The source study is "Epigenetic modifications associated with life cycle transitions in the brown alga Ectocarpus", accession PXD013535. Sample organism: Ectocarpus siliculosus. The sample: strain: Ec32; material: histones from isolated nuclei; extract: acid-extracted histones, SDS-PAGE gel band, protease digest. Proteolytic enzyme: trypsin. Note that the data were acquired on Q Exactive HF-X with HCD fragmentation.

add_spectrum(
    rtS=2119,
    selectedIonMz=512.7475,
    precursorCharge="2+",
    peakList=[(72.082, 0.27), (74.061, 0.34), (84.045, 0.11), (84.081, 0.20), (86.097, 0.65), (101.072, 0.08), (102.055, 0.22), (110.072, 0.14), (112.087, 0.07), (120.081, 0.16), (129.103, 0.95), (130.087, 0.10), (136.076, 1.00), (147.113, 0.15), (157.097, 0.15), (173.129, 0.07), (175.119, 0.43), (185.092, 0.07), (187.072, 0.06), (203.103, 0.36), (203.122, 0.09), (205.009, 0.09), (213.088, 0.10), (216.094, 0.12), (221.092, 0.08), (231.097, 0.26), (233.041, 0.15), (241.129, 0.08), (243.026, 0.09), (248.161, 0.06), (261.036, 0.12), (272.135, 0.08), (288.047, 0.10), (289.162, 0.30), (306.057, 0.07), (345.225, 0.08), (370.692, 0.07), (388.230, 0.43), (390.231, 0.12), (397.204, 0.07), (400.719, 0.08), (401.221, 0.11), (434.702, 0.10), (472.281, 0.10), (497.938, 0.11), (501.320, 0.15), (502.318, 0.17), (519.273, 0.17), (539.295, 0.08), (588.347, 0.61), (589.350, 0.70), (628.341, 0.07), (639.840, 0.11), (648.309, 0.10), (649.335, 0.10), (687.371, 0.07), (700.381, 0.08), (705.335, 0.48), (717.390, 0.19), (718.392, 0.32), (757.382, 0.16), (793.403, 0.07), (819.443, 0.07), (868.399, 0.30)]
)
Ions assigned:
- 175.119: y1 +R
- 345.225: y3 +GL
- 519.273: y4 +C(pam)
- 648.309: y5 +E
- 705.335: y6 +G
- 868.399: y7 +Y
- 434.702: y7++
- 157.097: b2 +GV
- 129.103: a2
- 72.082: immonium V
- 84.045: immonium E-H2O
- 86.097: immonium L/I
- 102.055: immonium E
- 112.087: immonium R-NH3
- 136.076: immonium Y
ID: GVYGEC(pam)GLR
Chance of being right: 0.90
Other candidates: none found
PTMs: propionamide on C6
Calculated mass: 1023.4808 Da
Mass error: -0.3 ppm
Intensity explained: 40%
From protein: Nicotinanamine aminotransferase A (OsNAAT1, D7G750)
Location: 295-303
Measured neutral mass: 1023.480 Da